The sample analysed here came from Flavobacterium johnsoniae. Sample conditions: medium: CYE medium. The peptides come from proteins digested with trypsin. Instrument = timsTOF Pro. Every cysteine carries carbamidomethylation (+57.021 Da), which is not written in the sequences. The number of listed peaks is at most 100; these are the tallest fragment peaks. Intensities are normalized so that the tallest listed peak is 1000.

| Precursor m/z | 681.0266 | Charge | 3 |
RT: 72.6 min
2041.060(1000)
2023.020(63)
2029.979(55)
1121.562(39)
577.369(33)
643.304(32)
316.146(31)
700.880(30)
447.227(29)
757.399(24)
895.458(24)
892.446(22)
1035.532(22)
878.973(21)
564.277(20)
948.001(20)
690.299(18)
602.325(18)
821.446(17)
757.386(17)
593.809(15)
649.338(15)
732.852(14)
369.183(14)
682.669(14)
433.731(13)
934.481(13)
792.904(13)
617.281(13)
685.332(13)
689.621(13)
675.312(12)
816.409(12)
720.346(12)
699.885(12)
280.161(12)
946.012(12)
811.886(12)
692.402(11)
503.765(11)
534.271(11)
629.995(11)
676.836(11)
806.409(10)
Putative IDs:
* GVQKDDLHIDVEDFIAVK (confidence 0.99)
Error: +2.5 ppm | Explained intensity: 70% | Source protein: Topoisomerase-4 subunit A (SAMN05444388_105220, A0A1M5P390) | Protein positions: 830-847 | Species: Flavobacterium johnsoniae | Observed mass: 2040.058 Da | Order not fixed by the main ion series: G1-Q3, K4-D5, L7-H8, F14-K18
Ions assigned:
| m/z | ion |
|---|---|
| 447.227 | b8++ |
| 503.765 | b9++ |
| 577.369 | y5 |
| 643.304 | b6 |
| 692.402 | y6 |
| 699.885 | y12++ |
| 732.852 | b13++ |
| 757.399 | y13++ |
| 806.409 | y14-NH3++ |
| 821.446 | y7 |
| 878.973 | y15++ |
| 934.481 | y16-NH3++ |
| 1035.532 | y9 |
| 1121.562 | b10 |
| 2041.060 | precursor |